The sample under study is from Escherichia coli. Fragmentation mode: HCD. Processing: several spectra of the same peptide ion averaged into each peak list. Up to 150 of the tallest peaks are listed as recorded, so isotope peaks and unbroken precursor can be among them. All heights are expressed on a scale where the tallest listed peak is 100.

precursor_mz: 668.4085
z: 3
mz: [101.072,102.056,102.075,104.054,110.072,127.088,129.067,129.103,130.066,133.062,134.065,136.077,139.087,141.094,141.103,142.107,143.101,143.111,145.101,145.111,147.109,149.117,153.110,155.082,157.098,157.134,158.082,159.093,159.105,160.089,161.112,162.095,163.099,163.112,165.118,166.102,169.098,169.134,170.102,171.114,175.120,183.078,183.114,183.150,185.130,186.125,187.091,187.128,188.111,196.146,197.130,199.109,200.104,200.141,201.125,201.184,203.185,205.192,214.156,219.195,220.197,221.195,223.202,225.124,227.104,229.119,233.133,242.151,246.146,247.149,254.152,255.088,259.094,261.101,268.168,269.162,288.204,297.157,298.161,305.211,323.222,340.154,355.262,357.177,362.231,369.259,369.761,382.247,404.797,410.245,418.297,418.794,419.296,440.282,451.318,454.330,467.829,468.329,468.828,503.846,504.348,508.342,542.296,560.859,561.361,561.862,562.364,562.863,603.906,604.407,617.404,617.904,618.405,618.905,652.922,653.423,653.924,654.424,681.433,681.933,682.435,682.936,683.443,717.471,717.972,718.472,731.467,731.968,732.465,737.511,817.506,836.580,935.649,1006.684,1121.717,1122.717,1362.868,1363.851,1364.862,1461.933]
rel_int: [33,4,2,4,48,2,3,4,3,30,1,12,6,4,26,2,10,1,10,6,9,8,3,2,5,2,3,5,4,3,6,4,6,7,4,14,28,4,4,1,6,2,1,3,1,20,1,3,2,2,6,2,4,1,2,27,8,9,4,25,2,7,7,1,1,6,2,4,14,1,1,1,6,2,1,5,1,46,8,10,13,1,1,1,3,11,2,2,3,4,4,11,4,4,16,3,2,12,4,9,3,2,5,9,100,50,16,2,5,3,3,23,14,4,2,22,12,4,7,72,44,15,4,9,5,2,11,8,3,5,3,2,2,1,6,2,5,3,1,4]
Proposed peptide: (+304.21)-K(+304.21)VVADIAGVPAQIN
Conf.: almost certain
Modifications: an iTRAQ 8-plex tag on the N-terminus and an iTRAQ 8-plex tag on K1
Chemical formula: C76[13C]14H155N23[15N]2O25
Calculated mass: 2002.2036 Da
Explained intensity: 55%
Bond coverage: 11 of 13
From protein: Small ribosomal subunit protein uS3 (rpsC, P0A7V3)
Position in protein: 89-102
Taxon: Escherichia coli
Ions assigned:
mz,ion
133.06,y1
246.15,y2
542.30,y5
737.51,b1
369.26,b1++
836.58,b2
418.79,b2++
935.65,b3
468.33,b3++
1006.68,b4
503.85,b4++
1121.72,b5
561.36,b5++
617.90,b6++
653.42,b7++
1362.87,b8
681.93,b8++
1461.93,b9
731.47,b9++
229.12,y2-NH3
357.18,y3-NH3
242.15,internal-IAG
254.15,internal-GVP
268.17,internal-VPA
297.16,internal-PAQ
410.25,internal-PAQI
101.07,imm(Q)
305.21,tag ion
102.08,imm(Q) isotope
134.07,y1 isotope
247.15,y2 isotope
298.16,internal-PAQ isotope
369.76,b1++ isotope
419.30,b2++ isotope
468.83,b3++ isotope
504.35,b4++ isotope
561.86,b5++ isotope
562.36,b5++ 2nd isotope
562.86,b5++ 3rd isotope
618.41,b6++ isotope
618.91,b6++ 2nd isotope
653.92,b7++ isotope
654.42,b7++ 2nd isotope
682.44,b8++ isotope
682.94,b8++ 2nd isotope
683.44,b8++ 3rd isotope
731.97,b9++ isotope
732.47,b9++ 2nd isotope
1122.72,b5 isotope
1363.85,b8 isotope
1364.86,b8 2nd isotope